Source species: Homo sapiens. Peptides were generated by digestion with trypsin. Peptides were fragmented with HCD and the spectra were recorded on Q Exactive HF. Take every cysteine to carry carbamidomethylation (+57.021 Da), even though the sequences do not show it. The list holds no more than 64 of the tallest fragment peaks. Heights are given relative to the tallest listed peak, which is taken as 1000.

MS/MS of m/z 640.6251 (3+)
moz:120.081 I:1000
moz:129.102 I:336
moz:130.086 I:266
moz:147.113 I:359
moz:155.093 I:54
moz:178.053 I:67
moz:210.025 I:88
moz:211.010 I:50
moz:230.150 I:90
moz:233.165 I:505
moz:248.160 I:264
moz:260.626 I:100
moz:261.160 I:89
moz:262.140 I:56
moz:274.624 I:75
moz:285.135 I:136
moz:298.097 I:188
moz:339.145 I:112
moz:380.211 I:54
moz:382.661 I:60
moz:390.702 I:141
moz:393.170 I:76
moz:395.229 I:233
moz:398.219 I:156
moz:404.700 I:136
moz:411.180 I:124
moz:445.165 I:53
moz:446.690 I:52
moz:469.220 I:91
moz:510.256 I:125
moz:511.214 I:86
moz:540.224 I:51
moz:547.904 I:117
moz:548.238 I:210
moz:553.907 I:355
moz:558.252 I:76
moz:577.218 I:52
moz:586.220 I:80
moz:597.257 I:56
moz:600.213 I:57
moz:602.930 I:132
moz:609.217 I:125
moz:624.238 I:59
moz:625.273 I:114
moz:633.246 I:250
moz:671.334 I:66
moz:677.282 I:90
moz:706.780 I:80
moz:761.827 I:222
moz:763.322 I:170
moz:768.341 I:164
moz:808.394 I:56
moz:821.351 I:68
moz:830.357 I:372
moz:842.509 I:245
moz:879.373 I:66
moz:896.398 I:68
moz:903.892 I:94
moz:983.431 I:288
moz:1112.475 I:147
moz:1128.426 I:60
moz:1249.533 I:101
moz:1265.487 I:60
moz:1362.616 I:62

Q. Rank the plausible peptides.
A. LFHCLHESQEEDFTK (0.99)

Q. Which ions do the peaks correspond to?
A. imm(F) (120.081), y1-H2O (129.102), y1-NH3 (130.086), y1 (147.113), y2-H2O (230.150), a2 (233.165), y2 (248.160), b2 (261.160), internal-FH (285.135), internal-HC (298.097), b3-H2O (380.211), y3 (395.229), b3 (398.219), b6++ (404.700), internal-HCL (411.180), internal-FHC (445.165), b7++ (469.220), y4 (510.256), internal-CLHE (540.224), internal-HCLH (548.238), y13+++ (553.907), b4 (558.252), y14+++ (602.930), y10++ (625.273), b5 (671.334), y12++ (761.827), b12++ (763.322), y6 (768.341), b6 (808.394), y13-H2O++ (821.351), y13++ (830.357), y7-NH3 (879.373), y7 (896.398), y14++ (903.892), y8 (983.431), y9 (1112.475), y10 (1249.533), y11 (1362.616)